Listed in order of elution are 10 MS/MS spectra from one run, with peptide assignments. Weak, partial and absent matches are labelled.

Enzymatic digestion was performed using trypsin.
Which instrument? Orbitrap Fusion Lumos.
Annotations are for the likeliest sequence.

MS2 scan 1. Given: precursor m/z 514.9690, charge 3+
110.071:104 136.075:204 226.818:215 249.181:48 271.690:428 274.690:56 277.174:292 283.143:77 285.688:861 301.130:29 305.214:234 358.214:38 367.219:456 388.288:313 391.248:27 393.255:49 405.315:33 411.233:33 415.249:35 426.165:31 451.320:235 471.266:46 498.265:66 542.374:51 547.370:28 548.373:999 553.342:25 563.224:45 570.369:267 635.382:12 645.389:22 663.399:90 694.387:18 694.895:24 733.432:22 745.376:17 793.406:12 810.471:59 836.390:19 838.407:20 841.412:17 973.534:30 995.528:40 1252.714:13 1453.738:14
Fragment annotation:
- 451.320: y1
- 548.373: y2
- 274.690: y2²⁺
- 663.399: y3
- 810.471: y4
- 973.534: y5
- 570.369: b2
- 285.688: b2²⁺
- 733.432: b3
- 367.219: b3²⁺
- 995.528: b5
- 498.265: b5²⁺
- 645.389: y3-H2O
- 553.342: b2-NH3
- 277.174: b2-NH3²⁺
- 358.214: b3-H2O²⁺
- 405.315: a1
- 542.374: a2
- 301.130: internal HY
- 426.165: internal YFD
- 563.224: internal HYFD
- 110.071: H immonium
- 136.075: Y immonium
- 305.214: cleaved tag
Possible peptides:
1. K[TMTpro]HYFDPK[TMTpro]	40%
2. [TMTpro]-KHYFDPK[TMTpro]	35%
Measured neutral mass: 1541.885 Da

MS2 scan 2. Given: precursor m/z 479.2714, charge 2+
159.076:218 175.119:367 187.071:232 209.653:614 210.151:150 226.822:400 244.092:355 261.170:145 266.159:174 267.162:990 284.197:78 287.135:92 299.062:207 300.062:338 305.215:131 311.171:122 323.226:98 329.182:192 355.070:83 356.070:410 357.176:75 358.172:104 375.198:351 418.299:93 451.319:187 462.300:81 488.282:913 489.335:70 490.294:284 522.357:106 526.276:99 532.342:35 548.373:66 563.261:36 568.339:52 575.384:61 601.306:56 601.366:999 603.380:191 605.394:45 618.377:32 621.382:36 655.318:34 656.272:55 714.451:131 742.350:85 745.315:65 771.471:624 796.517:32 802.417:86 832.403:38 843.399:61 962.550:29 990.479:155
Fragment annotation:
- 175.119: y1
- 375.198: y3
- 488.282: y4
- 601.366: y5
- 714.451: y6
- 771.471: y7
- 187.071: b2
- 244.092: b3
- 357.176: b4
- 287.135: y2-NH3
- 358.172: y3-NH3
- 159.076: a2
- 329.182: a4
- 284.197: internal GLI
Possible peptides:
1. GEGLIIAER	99%
Mods: none
Elemental formula: C41H72N12O14
Calculated mass: 956.5291 Da
Species: Bdellovibrio bacteriovorus
Measured neutral mass: 956.528 Da

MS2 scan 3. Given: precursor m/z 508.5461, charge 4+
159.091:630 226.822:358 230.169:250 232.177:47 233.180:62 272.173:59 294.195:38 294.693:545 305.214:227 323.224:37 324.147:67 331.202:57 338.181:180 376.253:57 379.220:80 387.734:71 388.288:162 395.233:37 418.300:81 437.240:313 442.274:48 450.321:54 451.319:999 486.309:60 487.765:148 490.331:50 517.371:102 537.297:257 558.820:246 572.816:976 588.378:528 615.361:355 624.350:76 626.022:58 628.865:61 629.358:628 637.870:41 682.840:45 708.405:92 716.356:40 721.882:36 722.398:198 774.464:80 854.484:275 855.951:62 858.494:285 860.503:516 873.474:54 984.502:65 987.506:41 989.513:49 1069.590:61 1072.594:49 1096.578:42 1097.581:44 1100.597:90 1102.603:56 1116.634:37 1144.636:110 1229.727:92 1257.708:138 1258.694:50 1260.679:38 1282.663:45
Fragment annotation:
- 451.319: y1
- 588.378: y2
- 294.693: y2²⁺
- 774.464: y3
- 387.734: y3²⁺
- 376.253: b1
- 331.202: b3²⁺
- 873.474: b5
- 437.240: b5²⁺
- 487.765: b6²⁺
- 537.297: b7²⁺
- 1144.636: b8
- 572.816: b8²⁺
- 1257.708: b9
- 629.358: b9²⁺
- 722.398: b10²⁺
- 379.220: y3-NH3²⁺
- 1116.634: a8
- 324.147: internal WH
- 159.091: W immonium
- 305.214: cleaved tag
Possible peptides:
1. [TMTpro]-AQ[Deamidated]RPDTVALWHK[TMTpro]	98%
Mods: a TMTpro tag on the N-terminus, deamidation on Q2 and a TMTpro tag on K12
Elemental formula: C80[13C]14H149N21[15N]4O24
Calculated mass: 2030.1558 Da
Species: Bdellovibrio bacteriovorus
Measured neutral mass: 2030.155 Da

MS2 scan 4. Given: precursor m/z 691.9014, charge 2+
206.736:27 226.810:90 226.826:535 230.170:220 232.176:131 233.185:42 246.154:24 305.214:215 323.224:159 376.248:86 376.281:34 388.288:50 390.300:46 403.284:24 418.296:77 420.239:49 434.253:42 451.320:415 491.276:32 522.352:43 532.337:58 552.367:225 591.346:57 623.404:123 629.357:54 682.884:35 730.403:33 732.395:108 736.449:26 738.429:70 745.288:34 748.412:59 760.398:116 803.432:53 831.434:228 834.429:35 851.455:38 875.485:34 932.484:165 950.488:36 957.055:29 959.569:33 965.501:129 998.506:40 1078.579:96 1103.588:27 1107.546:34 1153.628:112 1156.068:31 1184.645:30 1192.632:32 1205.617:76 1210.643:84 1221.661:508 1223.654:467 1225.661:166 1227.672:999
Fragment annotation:
- 451.320: y1
- 552.367: y2
- 623.404: y3
- 965.501: y6
- 418.296: b1
- 629.357: b3
- 760.398: b4
- 831.434: b5
- 932.484: b6
- 851.455: y5-NH3
- 390.300: a1
- 305.214: cleaved tag
Possible peptides:
1. [TMTpro]-LD[Dehydrated]NMATK[TMTpro]	90%
Mods: a TMTpro tag on the N-terminus, dehydration on D2 and a TMTpro tag on K7
Elemental formula: C48[13C]14H105N11[15N]4O17S
Calculated mass: 1381.7885 Da
Measured neutral mass: 1381.788 Da

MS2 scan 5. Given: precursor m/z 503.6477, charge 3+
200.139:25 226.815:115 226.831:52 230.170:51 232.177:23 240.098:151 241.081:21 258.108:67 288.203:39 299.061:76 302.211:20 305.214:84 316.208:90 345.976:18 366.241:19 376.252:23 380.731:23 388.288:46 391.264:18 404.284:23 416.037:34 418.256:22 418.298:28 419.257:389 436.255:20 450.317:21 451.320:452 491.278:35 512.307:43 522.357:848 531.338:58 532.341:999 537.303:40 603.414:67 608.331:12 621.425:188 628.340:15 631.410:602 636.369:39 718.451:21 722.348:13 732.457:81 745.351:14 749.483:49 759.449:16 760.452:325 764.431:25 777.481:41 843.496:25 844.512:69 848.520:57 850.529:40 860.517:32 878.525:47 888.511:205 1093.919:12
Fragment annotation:
- 451.320: y1
- 522.357: y2
- 621.425: y3
- 749.483: y4
- 878.525: y5
- 419.257: b1
- 532.341: b2
- 631.410: b3
- 760.452: b4
- 888.511: b5
- 732.457: y4-NH3
- 391.264: a1
- 603.414: a3
- 860.517: a5
- 258.108: internal Q[Deamidated]Q
- 305.214: cleaved tag
Possible peptides:
1. [TMTpro]-NLVQ[Deamidated]QVAK[TMTpro]	99%
Mods: a TMTpro tag on the N-terminus, deamidation on Q4 and a TMTpro tag on K8
Elemental formula: C55[13C]14H119N13[15N]4O19
Calculated mass: 1507.9219 Da
Measured neutral mass: 1507.921 Da

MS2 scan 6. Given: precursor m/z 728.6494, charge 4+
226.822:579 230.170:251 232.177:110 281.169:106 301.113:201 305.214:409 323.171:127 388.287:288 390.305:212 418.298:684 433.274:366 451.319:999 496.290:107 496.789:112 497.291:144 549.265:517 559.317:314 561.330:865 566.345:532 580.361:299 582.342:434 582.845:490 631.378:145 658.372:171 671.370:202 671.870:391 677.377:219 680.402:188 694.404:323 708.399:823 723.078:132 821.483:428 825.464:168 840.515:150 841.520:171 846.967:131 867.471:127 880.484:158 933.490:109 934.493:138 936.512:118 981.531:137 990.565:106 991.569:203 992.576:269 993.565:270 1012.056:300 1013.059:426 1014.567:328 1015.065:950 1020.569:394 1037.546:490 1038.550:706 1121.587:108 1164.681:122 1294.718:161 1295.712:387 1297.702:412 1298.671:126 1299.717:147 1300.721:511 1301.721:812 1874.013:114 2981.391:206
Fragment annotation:
- 451.319: y1
- 566.345: y2
- 694.404: y3
- 880.484: y4
- 981.531: y5
- 433.274: b1
- 561.330: b2
- 708.399: b3
- 821.483: b4
- 936.512: b5
- 1121.587: b7
- 677.377: y3-NH3
- 1037.546: y12-NH3²⁺
- 680.402: a3
- 301.113: internal N[Deamidated]GQ
- 305.214: cleaved tag
Possible peptides:
1. [TMTpro]-QQFLN[Deamidated]GQVDK[TMTpro]YTWQDK[TMTpro]	90%
Mods: a TMTpro tag on the N-terminus, deamidation on N5, a TMTpro tag on K10 and a TMTpro tag on K16
Elemental formula: C114[13C]21H206N26[15N]6O38
Calculated mass: 2910.5697 Da
Species: Bdellovibrio bacteriovorus
Measured neutral mass: 2910.568 Da

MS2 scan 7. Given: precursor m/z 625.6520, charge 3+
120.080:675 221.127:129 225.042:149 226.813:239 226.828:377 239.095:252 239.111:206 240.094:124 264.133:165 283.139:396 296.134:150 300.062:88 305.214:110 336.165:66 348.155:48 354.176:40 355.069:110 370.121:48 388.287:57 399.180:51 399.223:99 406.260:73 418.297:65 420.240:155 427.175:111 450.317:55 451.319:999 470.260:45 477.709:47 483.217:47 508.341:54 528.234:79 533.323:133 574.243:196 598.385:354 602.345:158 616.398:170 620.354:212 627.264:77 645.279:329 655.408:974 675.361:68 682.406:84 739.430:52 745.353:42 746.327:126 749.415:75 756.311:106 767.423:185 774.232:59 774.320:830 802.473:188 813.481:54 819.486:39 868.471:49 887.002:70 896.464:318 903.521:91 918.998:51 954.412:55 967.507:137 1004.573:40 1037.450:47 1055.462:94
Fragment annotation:
- 451.319: y1
- 598.385: y2
- 655.408: y3
- 802.473: y4
- 903.521: y5
- 1004.573: y6
- 239.111: b2
- 296.134: b3
- 427.175: b4
- 574.243: b5
- 645.279: b6
- 774.320: b7
- 627.264: b6-H2O
- 756.311: b7-H2O
- 954.412: b9-H2O
- 477.709: b9-H2O²⁺
- 1055.462: b10-H2O
- 528.234: b10-H2O²⁺
- 399.180: a4
- 746.327: a7
- 348.155: internal FAE
- 120.080: F immonium
- 305.214: cleaved tag
Possible peptides:
1. THGMFAEPTTFGFK[TMTpro]	99%
Mods: a TMTpro tag on K14
Elemental formula: C81[13C]7H128N18[15N]2O23S
Calculated mass: 1873.9357 Da
Species: Bdellovibrio bacteriovorus
Measured neutral mass: 1873.934 Da

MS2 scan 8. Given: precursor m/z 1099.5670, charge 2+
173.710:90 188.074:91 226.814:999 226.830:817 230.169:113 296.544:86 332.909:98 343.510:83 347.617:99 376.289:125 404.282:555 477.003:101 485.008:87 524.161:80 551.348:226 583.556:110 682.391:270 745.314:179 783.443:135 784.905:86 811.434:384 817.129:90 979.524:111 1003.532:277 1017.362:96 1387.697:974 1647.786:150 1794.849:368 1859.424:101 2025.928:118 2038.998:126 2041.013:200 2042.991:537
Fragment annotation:
- 1003.532: y11
- 1387.697: y15
- 1647.786: y17
- 1794.849: y18
- 404.282: b1
- 551.348: b2
- 682.391: b3
- 811.434: b4
- 979.524: b6
- 376.289: a1
- 783.443: a4
Possible peptides:
1. [TMTpro]-VFMQ[Deamidated]PASEGTGIIAGGAMR	90%
Mods: a TMTpro tag on the N-terminus and deamidation on Q4
Elemental formula: C89[13C]7H157N23[15N]2O29S2
Calculated mass: 2197.1196 Da
Measured neutral mass: 2197.119 Da

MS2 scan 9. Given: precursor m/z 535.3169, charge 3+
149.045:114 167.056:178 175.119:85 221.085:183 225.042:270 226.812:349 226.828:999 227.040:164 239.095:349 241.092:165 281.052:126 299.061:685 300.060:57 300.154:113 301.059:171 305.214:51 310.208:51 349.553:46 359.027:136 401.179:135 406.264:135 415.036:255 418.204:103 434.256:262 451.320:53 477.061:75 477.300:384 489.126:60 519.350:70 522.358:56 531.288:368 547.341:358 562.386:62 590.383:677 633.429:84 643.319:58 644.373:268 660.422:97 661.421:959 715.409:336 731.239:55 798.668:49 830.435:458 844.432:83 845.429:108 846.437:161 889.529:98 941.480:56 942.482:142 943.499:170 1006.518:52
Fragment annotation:
- 175.119: y1
- 418.204: y3
- 531.288: y4
- 644.373: y5
- 715.409: y6
- 830.435: y7
- 406.264: b1
- 477.300: b2
- 590.383: b3
- 661.421: b4
- 889.529: b6
- 401.179: y3-NH3
- 562.386: a3
- 633.429: a4
- 300.154: internal AID
- 305.214: cleaved tag
Possible peptides:
1. [TMTpro]-TALAIDAIINQ[Deamidated]R	90%
2. [TMTpro]-TALAIDAIIN[Deamidated]QR	10%
Mods: a TMTpro tag on the N-terminus and deamidation on Q11
Elemental formula: C64[13C]7H123N17[15N]2O22
Calculated mass: 1602.9266 Da
Measured neutral mass: 1602.929 Da

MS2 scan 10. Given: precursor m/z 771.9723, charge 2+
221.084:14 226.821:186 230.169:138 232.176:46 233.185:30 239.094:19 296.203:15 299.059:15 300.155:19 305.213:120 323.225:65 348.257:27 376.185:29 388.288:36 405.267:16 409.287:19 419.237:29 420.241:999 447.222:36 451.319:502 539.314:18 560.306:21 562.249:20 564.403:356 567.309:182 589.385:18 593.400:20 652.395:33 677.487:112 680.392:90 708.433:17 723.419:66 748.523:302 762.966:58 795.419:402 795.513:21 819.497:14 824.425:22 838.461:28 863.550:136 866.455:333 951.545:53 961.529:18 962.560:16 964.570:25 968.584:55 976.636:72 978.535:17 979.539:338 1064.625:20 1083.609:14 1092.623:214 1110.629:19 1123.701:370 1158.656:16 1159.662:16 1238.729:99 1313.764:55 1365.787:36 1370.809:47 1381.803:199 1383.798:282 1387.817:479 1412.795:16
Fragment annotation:
- 451.319: y1
- 564.403: y2
- 677.487: y3
- 748.523: y4
- 863.550: y5
- 976.636: y6
- 1123.701: y7
- 420.241: b1
- 567.309: b2
- 680.392: b3
- 795.419: b4
- 866.455: b5
- 979.539: b6
- 1092.623: b7
- 961.529: b6-H2O
- 539.314: a2
- 652.395: a3
- 838.461: a5
- 951.545: a6
- 1064.625: a7
- 762.966: parent-H2O²⁺
- 300.155: internal IDA
- 376.185: internal FID
- 447.222: internal FIDA
- 305.213: cleaved tag
Possible peptides:
1. [TMTpro]-N[Deamidated]FIDAIIK[TMTpro]	99%
Mods: a TMTpro tag on the N-terminus, deamidation on N1 and a TMTpro tag on K8
Elemental formula: C60[13C]14H121N11[15N]4O19
Calculated mass: 1541.9314 Da
Measured neutral mass: 1541.930 Da